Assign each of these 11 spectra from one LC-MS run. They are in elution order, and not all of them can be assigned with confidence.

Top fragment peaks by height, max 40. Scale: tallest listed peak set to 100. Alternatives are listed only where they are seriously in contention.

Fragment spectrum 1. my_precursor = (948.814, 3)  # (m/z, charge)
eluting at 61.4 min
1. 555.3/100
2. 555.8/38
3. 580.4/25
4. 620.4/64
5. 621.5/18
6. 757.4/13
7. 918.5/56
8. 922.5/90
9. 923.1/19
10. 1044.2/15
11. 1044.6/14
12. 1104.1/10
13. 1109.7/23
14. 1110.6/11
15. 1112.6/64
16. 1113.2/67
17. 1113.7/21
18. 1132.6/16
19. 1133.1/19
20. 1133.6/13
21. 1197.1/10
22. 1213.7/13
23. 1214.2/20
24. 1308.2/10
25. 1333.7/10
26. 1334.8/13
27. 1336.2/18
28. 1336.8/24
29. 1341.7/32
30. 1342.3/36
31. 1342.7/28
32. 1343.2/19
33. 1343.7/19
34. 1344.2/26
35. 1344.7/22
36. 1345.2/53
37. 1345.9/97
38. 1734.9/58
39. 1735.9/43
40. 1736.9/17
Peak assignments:
580.4,y2
1109.7,y7
555.3,y7++
1044.2,y16++
1112.6,y17++
1213.7,y19++
620.4,b3
757.4,b4
1734.9,b13
1132.6,b18++
1197.1,b19++
1334.8,y10-H2O
1345.9,b9-H2O
621.5,b3 iso1
1110.6,y7 iso1
1735.9,b13 iso1
Best match: (+304.21)-LSDHGLYLC(+57.02)QAGDGSNRDEK(+304.21) picked at isotope +1 - 90%
Observed mass: 2843.420 Da (M+1 peak)

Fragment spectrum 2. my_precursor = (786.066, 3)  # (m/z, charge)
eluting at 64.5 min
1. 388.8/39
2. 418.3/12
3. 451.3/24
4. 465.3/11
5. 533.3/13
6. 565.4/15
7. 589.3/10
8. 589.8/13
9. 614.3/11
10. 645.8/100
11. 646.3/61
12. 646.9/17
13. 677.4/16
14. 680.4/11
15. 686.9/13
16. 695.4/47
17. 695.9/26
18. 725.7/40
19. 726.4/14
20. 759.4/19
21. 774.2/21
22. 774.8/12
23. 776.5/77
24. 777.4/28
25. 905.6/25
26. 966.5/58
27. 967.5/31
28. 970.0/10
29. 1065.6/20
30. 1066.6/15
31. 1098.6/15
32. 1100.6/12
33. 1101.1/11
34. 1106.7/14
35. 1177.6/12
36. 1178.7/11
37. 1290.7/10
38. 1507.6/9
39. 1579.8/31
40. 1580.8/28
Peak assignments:
451.3,y1
565.4,y2
776.5,y4
388.8,y4++
905.6,y5
1065.6,y6
533.3,y6++
695.4,y9++
418.3,b1
966.5,b6
1177.6,b8
589.3,b8++
1290.7,b9
645.8,b9++
725.7,b10++
1579.8,b11
759.4,y4-NH3
777.4,y4 iso1
967.5,b6 iso1
1066.6,y6 iso1
1580.8,b11 iso1
Best match: (+304.21)-LC(+57.02)M(+15.99)GPSPNLC(+57.02)EPNNK(+304.21) picked at isotope +1 - 99%
Observed mass: 2355.176 Da (M+1 peak)

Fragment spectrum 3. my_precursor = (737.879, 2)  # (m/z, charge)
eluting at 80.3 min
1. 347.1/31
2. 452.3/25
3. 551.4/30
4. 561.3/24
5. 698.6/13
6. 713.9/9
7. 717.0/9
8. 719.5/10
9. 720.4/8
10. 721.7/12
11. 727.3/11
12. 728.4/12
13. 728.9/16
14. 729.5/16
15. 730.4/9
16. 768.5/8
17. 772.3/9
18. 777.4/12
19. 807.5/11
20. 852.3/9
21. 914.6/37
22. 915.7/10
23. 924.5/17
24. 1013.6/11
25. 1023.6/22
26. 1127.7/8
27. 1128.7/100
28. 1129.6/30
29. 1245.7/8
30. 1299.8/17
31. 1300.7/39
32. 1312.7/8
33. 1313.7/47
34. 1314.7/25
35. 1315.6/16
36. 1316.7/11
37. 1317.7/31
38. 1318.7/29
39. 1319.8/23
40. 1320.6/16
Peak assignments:
347.1,y3
561.3,y5
777.4,y7
924.5,y8
1023.6,y9
452.3,b1
551.4,b2
698.6,b3
914.6,b5
1013.6,b6
1128.7,b7
1300.7,b9
768.5,b4-NH3
728.9,prec-H2O++
915.7,b5 iso1
1129.6,b7 iso1
Best match: (+304.21)-FVFSEVN(+0.98)GDR - 99%
Observed mass: 1473.743 Da

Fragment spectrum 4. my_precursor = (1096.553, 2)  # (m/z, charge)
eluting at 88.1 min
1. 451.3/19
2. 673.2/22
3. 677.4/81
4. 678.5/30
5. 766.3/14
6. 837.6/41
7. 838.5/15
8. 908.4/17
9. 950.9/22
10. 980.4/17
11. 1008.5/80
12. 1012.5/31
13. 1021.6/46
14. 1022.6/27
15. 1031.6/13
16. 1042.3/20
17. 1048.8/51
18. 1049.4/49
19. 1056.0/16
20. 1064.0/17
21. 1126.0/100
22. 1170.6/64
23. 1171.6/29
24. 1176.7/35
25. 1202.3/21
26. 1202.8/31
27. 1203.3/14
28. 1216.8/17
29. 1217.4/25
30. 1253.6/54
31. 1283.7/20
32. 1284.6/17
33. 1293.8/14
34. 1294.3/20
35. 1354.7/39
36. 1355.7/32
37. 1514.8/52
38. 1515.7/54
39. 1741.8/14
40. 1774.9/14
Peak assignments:
451.3,y1
908.4,y5
1021.6,y6
1354.7,y9
1514.8,y10
1170.6,b8
1283.7,b9
677.4,y3 or b4
837.6,y4 or b5
1022.6,y6 iso1
1171.6,b8 iso1
1284.6,b9 iso1
1355.7,y9 iso1
1515.7,y10 iso1
Best match: (+304.21)-LSGDC(+57.02)FADLAC(+57.02)PEK(+304.21) picked at isotope +1 - 99%
Observed mass: 2191.091 Da (M+1 peak)

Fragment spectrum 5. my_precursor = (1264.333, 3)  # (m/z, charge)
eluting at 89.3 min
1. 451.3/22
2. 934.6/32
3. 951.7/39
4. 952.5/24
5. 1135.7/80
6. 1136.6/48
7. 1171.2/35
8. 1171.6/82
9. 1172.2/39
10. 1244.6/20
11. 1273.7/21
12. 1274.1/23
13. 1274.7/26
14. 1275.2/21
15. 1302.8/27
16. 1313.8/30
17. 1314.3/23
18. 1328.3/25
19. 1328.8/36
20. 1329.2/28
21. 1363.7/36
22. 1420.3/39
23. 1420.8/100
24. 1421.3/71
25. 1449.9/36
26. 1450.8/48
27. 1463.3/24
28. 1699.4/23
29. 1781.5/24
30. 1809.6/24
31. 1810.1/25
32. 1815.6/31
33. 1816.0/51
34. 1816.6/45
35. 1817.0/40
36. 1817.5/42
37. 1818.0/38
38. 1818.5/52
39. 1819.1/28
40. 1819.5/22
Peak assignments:
451.3,y1
951.7,y6
1302.8,y9
1449.9,y10
1328.3,y18++
1135.7,b6
1363.7,b8
1171.2,b14++
1244.6,b15++
1420.3,b18++
934.6,y6-NH3
952.5,y6 iso1
1136.6,b6 iso1
Best match: (+304.21)-WERPFDVEATK(+304.21)EEDFHVDQATTVK(+304.21) picked at isotope +1 - 35%
Observed mass: 3789.977 Da (M+1 peak)

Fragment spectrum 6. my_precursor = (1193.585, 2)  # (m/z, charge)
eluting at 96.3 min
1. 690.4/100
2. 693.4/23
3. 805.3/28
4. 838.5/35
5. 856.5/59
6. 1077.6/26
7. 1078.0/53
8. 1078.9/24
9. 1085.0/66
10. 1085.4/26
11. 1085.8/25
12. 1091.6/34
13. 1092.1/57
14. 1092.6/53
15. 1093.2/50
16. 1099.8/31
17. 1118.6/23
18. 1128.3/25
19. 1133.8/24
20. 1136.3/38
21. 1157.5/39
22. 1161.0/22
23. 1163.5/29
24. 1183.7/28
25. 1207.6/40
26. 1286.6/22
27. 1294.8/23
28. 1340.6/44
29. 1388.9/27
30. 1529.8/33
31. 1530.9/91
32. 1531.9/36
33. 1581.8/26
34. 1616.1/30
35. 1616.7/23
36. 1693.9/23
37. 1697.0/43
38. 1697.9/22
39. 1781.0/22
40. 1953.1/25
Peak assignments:
690.4,y5
805.3,y6
1530.9,y12
1693.9,y13
1781.0,y14
1953.1,y16
693.4,b4
856.5,b5
1340.6,b9
1581.8,b11
1697.0,b12
838.5,b5-H2O
1163.5,b8-NH3
1531.9,y12 iso1
1697.9,b12 iso1
Best match: (+304.21)-EATSYPNLC(+57.02)LQN(+0.98)SEWLR - 90%
Observed mass: 2385.155 Da

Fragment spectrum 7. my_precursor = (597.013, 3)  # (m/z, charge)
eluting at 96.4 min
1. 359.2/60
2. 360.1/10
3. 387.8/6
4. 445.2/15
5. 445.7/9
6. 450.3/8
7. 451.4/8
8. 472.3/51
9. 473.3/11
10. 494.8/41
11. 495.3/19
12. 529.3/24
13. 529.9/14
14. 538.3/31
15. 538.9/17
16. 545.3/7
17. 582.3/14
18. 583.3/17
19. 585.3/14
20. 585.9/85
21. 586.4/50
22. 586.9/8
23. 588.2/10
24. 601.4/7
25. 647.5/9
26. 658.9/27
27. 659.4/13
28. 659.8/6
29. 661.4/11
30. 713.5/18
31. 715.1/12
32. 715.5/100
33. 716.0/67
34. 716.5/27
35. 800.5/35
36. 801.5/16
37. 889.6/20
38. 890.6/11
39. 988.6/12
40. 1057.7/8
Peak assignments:
359.2,y3
472.3,y4
713.5,y6
800.5,y7
450.3,y8++
661.4,b3
387.8,b4++
889.6,b5
445.2,b5++
988.6,b6
494.8,b6++
538.3,b7++
658.9,b9++
715.5,b10++
582.3,y5-H2O
583.3,y5-NH3
585.9,b8-H2O++
529.3,b2-H2O or b7-H2O++
360.1,y3 iso1
473.3,y4 iso1
801.5,y7 iso1
890.6,b5 iso1
Best match: (+304.21)-ELNLDVSLQLPSR picked at isotope +1 - 80%; (+304.21)-ELNLDVSIQLPSR picked at isotope +1 - 20%
The I/L forms fit the peaks equally well.
Observed mass: 1788.017 Da (M+1 peak)

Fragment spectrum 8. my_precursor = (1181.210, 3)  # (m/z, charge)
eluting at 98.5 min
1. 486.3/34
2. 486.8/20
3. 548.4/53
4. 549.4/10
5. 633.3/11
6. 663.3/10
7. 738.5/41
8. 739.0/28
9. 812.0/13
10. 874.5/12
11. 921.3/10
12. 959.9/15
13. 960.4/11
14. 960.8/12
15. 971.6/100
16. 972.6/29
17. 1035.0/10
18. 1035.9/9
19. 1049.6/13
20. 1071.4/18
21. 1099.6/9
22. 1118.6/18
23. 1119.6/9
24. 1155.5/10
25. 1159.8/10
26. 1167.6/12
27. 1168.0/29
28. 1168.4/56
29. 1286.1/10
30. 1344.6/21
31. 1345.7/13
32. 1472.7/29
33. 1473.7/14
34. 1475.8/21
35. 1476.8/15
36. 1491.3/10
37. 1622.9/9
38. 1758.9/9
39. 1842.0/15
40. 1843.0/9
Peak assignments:
548.4,y2
663.3,y3
874.5,y5
971.6,y6
1118.6,y7
633.3,y8++
1475.8,y10
738.5,y10++
1622.9,y11
812.0,y11++
1035.0,y15++
1155.5,y17++
1071.4,b6
1344.6,b8
1472.7,b9
1758.9,b12
959.9,b13++
486.3,b2-H2O or y6++
549.4,y2 iso1
972.6,y6 iso1
1119.6,y7 iso1
1345.7,b8 iso1
1473.7,b9 iso1
1476.8,y10 iso1
Best match: (+304.21)-AQC(+57.02)DEYC(+57.02)IQGDNC(+57.02)FPIM(+15.99)FPPNDPK(+304.21) picked at isotope +1 - 80%; (+304.21)-AQC(+57.02)DEYC(+57.02)IQ(+0.98)GDNC(+57.02)FPIM(+15.99)FPPNDPK(+304.21) - 5%
Deamidation and a 13C precursor both add about 1 Da.
Observed mass: 3540.608 Da (M+1 peak)

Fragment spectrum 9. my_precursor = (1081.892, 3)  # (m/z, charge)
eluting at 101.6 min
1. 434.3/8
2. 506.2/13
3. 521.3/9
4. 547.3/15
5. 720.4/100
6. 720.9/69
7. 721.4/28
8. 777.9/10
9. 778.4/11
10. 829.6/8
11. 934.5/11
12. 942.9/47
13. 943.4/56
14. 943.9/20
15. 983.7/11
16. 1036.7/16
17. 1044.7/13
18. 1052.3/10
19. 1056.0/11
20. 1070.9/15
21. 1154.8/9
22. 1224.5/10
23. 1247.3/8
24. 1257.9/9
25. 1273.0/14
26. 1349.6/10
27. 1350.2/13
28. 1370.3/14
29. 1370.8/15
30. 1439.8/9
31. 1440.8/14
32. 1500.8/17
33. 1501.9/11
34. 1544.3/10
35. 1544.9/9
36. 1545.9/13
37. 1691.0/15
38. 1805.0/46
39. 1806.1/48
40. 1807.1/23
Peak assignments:
506.2,y4
1439.8,y10
720.4,y10++
777.9,y11++
1349.6,y23++
434.3,b1
547.3,b2
829.6,b6
521.3,b8++
1154.8,b9
1805.0,b15
1036.7,y16-H2O++
942.9,b16-H2O++ or b7
1806.1,b15 iso1
Best match: (+304.21)-EIPGGALVLVASYDDPGTK(+304.21)MN(+0.98)DESR - 80%
Observed mass: 3242.654 Da

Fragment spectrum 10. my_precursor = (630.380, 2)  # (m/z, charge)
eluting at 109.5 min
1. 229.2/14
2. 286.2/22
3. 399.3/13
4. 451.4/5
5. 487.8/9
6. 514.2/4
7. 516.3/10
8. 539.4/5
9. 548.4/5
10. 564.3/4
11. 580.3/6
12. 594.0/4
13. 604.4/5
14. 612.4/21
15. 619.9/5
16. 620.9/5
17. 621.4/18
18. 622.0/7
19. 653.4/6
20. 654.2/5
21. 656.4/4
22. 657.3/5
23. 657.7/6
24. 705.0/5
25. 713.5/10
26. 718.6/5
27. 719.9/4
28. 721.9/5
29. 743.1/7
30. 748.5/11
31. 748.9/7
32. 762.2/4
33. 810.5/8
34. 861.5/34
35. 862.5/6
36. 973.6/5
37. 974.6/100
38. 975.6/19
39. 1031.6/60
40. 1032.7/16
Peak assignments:
229.2,y2
286.2,y3
399.3,y4
656.4,y7
604.4,b3
748.5,b5
861.5,b6
974.6,b7
1031.6,b8
516.3,b2-NH3
621.4,prec-H2O++
862.5,b6 iso1
975.6,b7 iso1
1032.7,b8 iso1
Best match: (+304.21)-DIASGLIGPL - 98%
Observed mass: 1258.745 Da; Termini: one end was not made by the enzyme

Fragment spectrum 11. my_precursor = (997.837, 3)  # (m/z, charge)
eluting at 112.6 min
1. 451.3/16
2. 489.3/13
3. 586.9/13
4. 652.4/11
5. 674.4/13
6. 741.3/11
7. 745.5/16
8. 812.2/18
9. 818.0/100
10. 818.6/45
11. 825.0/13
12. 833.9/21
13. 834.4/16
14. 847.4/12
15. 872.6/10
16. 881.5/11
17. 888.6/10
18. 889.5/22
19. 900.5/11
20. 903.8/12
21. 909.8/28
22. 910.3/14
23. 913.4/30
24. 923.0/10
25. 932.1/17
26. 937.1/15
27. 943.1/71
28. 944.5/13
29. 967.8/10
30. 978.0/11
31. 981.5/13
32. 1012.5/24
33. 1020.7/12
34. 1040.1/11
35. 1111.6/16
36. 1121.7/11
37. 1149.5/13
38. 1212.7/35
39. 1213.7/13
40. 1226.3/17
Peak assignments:
741.3,y6
812.2,y7
913.4,y8
1012.5,y9
1111.6,y10
1212.7,y11
674.4,b4
745.5,b5
889.5,b7
1020.7,b8
1121.7,b9
833.9,b14++
1040.1,b18++
943.1,b25+++
825.0,b14-H2O++
881.5,b15-H2O++
932.1,b16-H2O++
981.5,b17-H2O++
489.3,y4 or b2
1213.7,y11 iso1
Best match: (+304.21)-AIGQAGSMTSLEDTLTVVTADHSHVF - 90%
Observed mass: 2990.489 Da; Termini: one end was not made by the enzyme

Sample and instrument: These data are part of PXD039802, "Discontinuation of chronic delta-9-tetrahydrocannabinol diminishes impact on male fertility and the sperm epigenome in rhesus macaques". Sample organism: Macaca mulatta. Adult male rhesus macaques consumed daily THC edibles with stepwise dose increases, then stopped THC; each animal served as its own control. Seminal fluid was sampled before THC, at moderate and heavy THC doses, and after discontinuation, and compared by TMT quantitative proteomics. Sample details: run type: fraction series; material: seminal fluid; mixed conditions: pre-THC, moderate THC, heavy THC and post-discontinuation samples plus pooled reference. Proteolysis: trypsin. Spectra from Orbitrap Fusion. Fragment tolerance: 0.5 m/z.